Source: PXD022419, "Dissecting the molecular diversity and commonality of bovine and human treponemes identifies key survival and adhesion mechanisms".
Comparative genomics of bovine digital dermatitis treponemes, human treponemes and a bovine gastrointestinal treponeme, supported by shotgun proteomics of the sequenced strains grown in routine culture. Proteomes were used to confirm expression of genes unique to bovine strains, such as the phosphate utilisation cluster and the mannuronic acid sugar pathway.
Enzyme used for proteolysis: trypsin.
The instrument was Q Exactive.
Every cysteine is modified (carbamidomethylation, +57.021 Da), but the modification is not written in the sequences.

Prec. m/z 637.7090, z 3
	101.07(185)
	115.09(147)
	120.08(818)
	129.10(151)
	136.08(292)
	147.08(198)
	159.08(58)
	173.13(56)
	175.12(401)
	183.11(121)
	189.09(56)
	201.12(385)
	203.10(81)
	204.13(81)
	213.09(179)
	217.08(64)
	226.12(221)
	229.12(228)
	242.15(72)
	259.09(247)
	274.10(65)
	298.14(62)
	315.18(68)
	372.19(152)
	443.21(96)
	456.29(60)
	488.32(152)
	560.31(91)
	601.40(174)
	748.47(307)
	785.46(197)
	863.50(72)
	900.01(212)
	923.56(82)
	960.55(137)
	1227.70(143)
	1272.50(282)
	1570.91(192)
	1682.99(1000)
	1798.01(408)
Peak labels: 120.08: F immonium, 175.12: y1, 201.12: a2, 213.09: internal PD, 229.12: b2, 456.29: internal LSVR, 488.32: y4, 601.40: y5, 748.47: y6, 785.46: y14 2+, 863.50: y7, 960.55: y8, 1227.70: y11, 1682.99: y15, 1798.01: y16
Suggested sequence: IDLSVRPGLPDFLTVLR (prob. 99%)
Molecular formula: C88H147N23O24 | Theoretical neutral mass: 1910.0989 Da | Matched intensity: 58% | Bond coverage: 10 of 16 | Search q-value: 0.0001 | Protein match: D-ribose pyranase (rbsD, A0AAE6IWC7) | Position in protein: 40-56 | Measured neutral mass: 1910.105 Da | Residues whose order the peaks leave open: S4-R6, P7-L9, T14-L16